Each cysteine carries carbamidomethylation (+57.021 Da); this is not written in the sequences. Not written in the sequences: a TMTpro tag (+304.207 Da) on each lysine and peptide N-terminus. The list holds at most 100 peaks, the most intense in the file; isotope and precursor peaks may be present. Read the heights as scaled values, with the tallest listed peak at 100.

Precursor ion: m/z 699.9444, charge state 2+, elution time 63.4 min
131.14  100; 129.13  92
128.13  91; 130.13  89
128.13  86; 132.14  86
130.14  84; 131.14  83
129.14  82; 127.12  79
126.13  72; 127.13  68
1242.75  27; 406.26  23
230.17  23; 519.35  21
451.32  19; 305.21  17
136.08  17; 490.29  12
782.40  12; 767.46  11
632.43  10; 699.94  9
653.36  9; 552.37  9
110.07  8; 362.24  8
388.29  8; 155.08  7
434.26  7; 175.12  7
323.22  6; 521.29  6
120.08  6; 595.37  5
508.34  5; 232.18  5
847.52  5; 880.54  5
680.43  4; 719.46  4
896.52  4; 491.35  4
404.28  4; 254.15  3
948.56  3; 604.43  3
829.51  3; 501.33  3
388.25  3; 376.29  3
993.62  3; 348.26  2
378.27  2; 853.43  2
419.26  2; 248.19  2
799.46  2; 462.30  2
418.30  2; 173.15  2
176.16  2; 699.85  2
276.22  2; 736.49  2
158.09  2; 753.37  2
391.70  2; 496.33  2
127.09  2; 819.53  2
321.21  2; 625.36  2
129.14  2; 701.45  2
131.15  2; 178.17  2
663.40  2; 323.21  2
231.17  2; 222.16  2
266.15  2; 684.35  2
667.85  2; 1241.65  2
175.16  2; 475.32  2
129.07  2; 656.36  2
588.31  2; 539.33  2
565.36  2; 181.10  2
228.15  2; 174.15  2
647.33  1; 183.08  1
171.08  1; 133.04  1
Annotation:
451.32	y1+
552.37	y2+
680.43	y3+
767.46	y4+
880.54	y5+
993.62	y6+
406.26	b1+
519.35	b2+
632.43	b3+
719.46	b4+
847.52	b5+
948.56	b6+
663.40	y3-NH3+
501.33	b2-H2O+
829.51	b5-H2O+
378.27	a1+
491.35	a2+
604.43	a3+
819.53	a5+
699.94	precursor++
305.21	intact tag
126.13	reporter
127.12	reporter
127.13	reporter
128.13	reporter
128.13	reporter
129.13	reporter
129.14	reporter
129.14	reporter
130.13	reporter
130.14	reporter
131.14	reporter
131.14	reporter
131.15	reporter
132.14	reporter
First choice: TLISQTK 99%
Modifications: only the fixed ones
Molecular formula: C50[13C]14H113N11[15N]4O18
Monoisotopic mass: 1397.8739 Da
Precursor mass error: +0.2 ppm
Explained intensity: 81%
Cleavages seen: 6 of 6

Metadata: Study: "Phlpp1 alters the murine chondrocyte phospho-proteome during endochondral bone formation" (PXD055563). The sample comes from Mus musculus. Conditions of this sample: material: chondrocytes; extract: total protein (unenriched); fraction: 04. Cleaved with trypsin. The spectra were recorded on Orbitrap Fusion Lumos.